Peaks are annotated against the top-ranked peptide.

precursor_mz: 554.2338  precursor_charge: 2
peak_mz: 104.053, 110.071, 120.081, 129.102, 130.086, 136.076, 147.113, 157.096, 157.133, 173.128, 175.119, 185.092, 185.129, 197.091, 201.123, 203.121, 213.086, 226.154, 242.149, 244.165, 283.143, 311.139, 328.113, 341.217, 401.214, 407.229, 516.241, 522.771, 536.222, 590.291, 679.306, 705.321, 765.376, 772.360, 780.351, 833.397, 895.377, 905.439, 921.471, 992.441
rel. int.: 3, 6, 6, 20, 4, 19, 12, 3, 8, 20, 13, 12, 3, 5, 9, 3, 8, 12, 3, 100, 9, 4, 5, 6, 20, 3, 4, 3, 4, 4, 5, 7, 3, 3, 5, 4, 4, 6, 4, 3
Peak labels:
- 401.214: y(3)
- 136.076: Imm-Y
- 175.119: y(1)
- 185.092: a(2)
- 213.086: b(2)
- 780.351: y(6)
- 679.306: y(5)
- 328.113: b(3)
- 895.377: y(7)
- 516.241: y(4)
Suggested sequence: DPDTYDPER
Conf.: 99%
Also possible: none found
Theoretical neutral mass: 1106.4516 Da
Matched intensity: 25%
Bonds covered: 6 of 8
From protein: Sterol 14-demethylase (CYP51G1, Q9SAA9)
Residues: 399-407
Protein's organism: Arabidopsis thaliana
Residues whose order the peaks leave open: D1-P2, P7-E8

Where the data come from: This sample is of Arabidopsis thaliana origin. The proteins underwent trypsin digestion. These are HCD spectra acquired on LTQ.